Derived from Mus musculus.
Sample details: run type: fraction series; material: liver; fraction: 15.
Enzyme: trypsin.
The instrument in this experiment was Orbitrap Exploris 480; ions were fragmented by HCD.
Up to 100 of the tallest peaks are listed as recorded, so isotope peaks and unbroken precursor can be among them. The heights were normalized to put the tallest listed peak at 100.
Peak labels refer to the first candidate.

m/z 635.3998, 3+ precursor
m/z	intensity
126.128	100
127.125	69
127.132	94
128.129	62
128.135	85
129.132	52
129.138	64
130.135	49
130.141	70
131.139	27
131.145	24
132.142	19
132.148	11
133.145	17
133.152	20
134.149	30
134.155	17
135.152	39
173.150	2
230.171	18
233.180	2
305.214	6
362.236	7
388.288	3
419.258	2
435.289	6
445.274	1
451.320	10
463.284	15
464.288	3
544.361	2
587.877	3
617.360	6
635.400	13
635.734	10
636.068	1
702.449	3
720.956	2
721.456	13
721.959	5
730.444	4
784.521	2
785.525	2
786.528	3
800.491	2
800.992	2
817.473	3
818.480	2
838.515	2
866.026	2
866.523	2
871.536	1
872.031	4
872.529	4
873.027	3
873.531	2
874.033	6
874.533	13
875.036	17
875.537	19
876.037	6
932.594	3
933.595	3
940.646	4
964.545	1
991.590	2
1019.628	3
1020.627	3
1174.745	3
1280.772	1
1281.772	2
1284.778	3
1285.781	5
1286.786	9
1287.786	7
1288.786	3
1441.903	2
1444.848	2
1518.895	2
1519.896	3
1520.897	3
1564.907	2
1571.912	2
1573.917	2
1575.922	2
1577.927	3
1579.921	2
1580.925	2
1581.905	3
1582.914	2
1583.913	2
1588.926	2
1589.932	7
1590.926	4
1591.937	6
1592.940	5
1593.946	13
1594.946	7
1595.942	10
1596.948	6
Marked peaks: 126.13 (reporter ion), 127.13 (reporter ion), 127.13 (reporter ion), 128.13 (reporter ion), 128.14 (reporter ion), 129.13 (reporter ion), 129.14 (reporter ion), 130.14 (reporter ion), 130.14 (reporter ion), 131.14 (reporter ion), 131.15 (reporter ion), 132.14 (reporter ion), 132.15 (reporter ion), 133.15 (reporter ion), 133.15 (reporter ion), 134.15 (reporter ion), 134.16 (reporter ion), 135.15 (reporter ion), 305.21 (whole tag), 362.24 (b1+), 435.29 (a2+), 445.27 (b2-H2O+), 451.32 (y1+), 463.28 (b2+), 464.29 (b2+ isotope), 544.36 (y4++), 587.88 (y5++), 617.36 (b4+), 635.40 (parent+++), 635.73 (parent+++ isotope), 636.07 (parent+++ 2nd isotope), 702.45 (a5+), 721.46 (y8++), 721.96 (y8++ isotope), 730.44 (b5+), 817.47 (b6+), 818.48 (b6+ isotope), 940.65 (y3+), 964.55 (b7+), 1174.75 (y5+), 1441.90 (y8+)
Peptide call: (tmtpro)-GTPGLSFGK(tmtpro)K(tmtpro)
Estimated confidence: 99%
Modifications: a TMTpro tag on the N-terminus, a TMTpro tag on K9 and a TMTpro tag on K10; Monoisotopic mass: 1903.1713 Da; Bonds covered: 7 of 9; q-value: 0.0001; Protein match: Isobutyryl-CoA dehydrogenase, mitochondrial (Acad8, Q9D7B6); Position in protein: 221-230; Protein's organism: Mus musculus; Observed mass: 1903.178 Da